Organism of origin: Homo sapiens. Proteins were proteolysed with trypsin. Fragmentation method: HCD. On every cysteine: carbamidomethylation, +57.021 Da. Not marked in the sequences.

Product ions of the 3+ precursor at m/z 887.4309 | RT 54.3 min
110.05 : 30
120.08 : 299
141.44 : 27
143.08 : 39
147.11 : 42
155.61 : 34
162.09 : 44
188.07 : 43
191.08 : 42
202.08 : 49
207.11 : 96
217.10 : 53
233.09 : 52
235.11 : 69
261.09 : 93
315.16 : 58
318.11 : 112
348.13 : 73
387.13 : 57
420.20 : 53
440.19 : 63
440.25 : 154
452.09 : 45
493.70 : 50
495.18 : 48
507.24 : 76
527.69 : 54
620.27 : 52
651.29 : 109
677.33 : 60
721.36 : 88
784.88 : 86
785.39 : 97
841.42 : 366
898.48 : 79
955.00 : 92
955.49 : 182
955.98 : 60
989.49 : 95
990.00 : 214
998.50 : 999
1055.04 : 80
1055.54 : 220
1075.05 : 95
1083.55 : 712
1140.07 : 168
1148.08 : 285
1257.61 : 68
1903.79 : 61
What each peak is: 147.11 is y1; 420.20 is y4; 507.24 is y5; 651.29 is y7; 677.33 is y13^2; 784.88 is y15^2; 841.42 is y16^2; 955.00 is y18^2; 998.50 is y19^2; 1055.04 is y20^2; 1083.55 is y21^2; 1148.08 is y22^2; 235.11 is b2; 495.18 is b4; 989.49 is y19-H2O^2; 990.00 is y19-NH3^2; 1075.05 is y21-NH3^2; 217.10 is b2-H2O; 348.13 is b3-H2O; 207.11 is a2; 202.08 is int(SN); 233.09 is int(ME-CO); 261.09 is int(ME); 315.16 is int(ISN); 318.11 is int(MEG); 120.08 is imm F; 785.39 is y15^2+i; 955.49 is y18^2+i
Putative peptide: FSMEGISNILQSGIRQTFGSSGTDK
Confidence in the match: 99%
Also possible: none found
Modified residues: none; Calculated monoisotopic mass: 2659.2912 Da; Mass error: -7.6 ppm; Backbone bonds with an ion: 13 of 24; Protein: Fasciculation and elongation protein zeta-1 (FEZ1, Q99689); Taxon: Homo sapiens; Order not fixed by the main ion series: F1-S2, N8-I9, Q11-S12, G13-F18, G19-S20, G22-D24